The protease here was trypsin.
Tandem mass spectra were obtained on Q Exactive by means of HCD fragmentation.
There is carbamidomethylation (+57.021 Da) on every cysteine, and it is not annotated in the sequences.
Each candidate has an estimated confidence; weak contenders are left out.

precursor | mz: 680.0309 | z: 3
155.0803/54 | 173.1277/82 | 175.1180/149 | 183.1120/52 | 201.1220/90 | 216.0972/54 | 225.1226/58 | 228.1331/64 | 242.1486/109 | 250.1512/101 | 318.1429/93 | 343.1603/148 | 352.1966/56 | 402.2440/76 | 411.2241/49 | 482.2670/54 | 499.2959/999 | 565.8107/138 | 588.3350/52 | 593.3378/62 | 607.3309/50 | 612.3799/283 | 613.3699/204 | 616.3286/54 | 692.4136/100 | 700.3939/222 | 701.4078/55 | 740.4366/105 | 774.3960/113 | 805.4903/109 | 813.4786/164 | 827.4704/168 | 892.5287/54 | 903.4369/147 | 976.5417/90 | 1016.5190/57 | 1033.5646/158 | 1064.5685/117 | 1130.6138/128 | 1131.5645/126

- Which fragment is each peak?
  internal LS-28 at 173.1277, y1 at 175.1180, internal LS-18 at 183.1120, internal LS at 201.1220, internal SQ at 216.0972, b2-17 at 225.1226, internal AGV at 228.1331, b2 at 242.1486, y5^2+ at 250.1512, internal TLH at 352.1966, y4 at 402.2440, y5-17 at 482.2670, y5 at 499.2959, b5 at 593.3378, y6 at 612.3799, y7 at 740.4366, b7 at 805.4903, y8 at 827.4704, b8 at 892.5287, b10 at 1064.5685

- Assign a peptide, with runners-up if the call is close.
  IQTLHVLSGDM(+15.99)SQLPAGVR [very high]

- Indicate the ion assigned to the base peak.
  Peak m/z 499.2959 -> y5: the last 5 residues (PAGVR), charge 1+.

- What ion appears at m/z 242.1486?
  m/z 242.1486 is due to b2, that is, the first 2 residues (IQ), charge 1+.

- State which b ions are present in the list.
  b2, b5, b7, b8 and b10.